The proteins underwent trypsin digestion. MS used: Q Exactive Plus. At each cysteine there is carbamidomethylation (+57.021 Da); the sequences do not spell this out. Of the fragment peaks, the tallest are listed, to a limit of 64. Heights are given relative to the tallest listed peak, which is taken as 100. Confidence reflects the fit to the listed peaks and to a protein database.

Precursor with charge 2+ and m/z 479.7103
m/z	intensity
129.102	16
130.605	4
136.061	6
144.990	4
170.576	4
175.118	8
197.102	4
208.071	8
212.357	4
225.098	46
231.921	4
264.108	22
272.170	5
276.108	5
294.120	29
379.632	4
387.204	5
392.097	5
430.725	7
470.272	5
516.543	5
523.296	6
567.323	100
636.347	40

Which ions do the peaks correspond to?
175.118 y1 +R, 272.170 y2 +P, 470.272 y4 +PT, 567.323 y5 +P, 225.098 b2 +SH, 392.097 b3 +S(+79.97), 636.347 y6-H3PO4, 387.204 y7-H3PO4++, 294.120 b3-H3PO4, 197.102 a2, 430.725 precursor-H3PO4++

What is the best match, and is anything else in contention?
SHS(+79.97)PPTPR (0.99)